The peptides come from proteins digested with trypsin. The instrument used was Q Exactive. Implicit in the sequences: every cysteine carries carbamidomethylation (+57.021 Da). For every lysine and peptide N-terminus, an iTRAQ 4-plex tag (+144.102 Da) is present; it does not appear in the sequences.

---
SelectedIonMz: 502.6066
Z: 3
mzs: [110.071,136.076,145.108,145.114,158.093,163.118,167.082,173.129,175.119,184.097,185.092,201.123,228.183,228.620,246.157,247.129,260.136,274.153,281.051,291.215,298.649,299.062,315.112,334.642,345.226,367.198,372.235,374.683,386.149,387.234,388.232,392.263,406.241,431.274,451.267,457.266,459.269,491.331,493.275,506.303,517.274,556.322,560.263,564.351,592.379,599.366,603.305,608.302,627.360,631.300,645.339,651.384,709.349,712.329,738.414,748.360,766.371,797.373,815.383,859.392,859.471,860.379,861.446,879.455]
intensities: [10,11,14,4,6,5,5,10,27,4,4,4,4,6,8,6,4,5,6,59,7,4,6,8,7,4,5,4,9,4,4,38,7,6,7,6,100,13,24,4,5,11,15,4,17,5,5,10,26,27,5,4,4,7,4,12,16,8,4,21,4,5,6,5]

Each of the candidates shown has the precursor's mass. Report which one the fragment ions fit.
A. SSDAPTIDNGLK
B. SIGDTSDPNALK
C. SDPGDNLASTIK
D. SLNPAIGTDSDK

Answer: D, SLNPAIGTDSDK. A count of matched b and y ions gives 1 for A, 3 for B, 2 for C and 11 for D.

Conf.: 99%
Ion assignments:
mz,ion
145.108,cleaved tag
291.215,y1
345.226,b2
374.683,y6-18^2
388.232,y2-18
406.241,y2
431.274,a3
459.269,b3
493.275,y3
556.322,b4
599.366,a5
608.302,y4
627.360,b5
709.349,y5
748.360,y6-18
766.371,y6
861.446,y7-18
879.455,y7